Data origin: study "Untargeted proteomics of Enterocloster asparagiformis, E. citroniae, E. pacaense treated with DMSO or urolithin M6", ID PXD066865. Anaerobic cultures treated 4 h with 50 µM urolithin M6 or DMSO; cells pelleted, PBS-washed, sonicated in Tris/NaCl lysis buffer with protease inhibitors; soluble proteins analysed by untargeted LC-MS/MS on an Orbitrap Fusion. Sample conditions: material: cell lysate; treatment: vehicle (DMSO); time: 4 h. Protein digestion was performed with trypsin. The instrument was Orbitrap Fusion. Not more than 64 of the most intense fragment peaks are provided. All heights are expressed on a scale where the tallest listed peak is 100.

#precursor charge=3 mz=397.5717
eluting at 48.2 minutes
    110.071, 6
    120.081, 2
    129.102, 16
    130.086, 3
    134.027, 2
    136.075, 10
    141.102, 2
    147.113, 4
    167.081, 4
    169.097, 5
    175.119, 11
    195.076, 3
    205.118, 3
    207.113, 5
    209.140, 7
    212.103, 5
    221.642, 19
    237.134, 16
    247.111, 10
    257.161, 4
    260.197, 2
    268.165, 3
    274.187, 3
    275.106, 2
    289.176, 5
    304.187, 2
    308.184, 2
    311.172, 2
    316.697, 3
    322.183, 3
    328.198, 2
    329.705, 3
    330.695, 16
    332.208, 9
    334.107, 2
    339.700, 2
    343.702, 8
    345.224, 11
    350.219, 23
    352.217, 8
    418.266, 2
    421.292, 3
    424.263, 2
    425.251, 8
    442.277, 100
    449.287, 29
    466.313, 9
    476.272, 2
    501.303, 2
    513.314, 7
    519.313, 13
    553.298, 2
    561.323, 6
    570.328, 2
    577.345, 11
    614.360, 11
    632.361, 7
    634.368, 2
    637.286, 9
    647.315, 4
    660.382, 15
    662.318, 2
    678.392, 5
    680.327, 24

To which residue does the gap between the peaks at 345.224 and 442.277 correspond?
They sit 97.053 apart, and that matches proline (P) (residue mass 97.053).

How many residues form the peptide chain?
Residue count: 11.

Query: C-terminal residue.
It is arginine (R).

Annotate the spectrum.
imm. H at 110.071; int AP-CO at 141.102; int AP at 169.097; y1 at 175.119; a2 at 209.140; y4++ at 221.642; b2 at 237.134; y5++ at 257.161; int PAV at 268.165; y2 at 274.187; b5++ at 289.176; y3-NH3 at 328.198; b6-H2O++ at 330.695; b3-H2O at 332.208; b6++ at 339.700; y3 at 345.224; b3 at 350.219; a4 at 421.292; y4-NH3 at 425.251; y4 at 442.277; b4 at 449.287; y5 at 513.314; b5 at 577.345; y6 at 614.360; b6-H2O at 660.382; b6 at 678.392

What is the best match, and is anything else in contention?
HVIVQTAPAVR (near certain)

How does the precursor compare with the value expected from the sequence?
Calc. m/z 397.5717, error +0.1 ppm.

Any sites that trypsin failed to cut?
No.

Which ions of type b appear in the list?
b2, b3, b4, b5 and b6.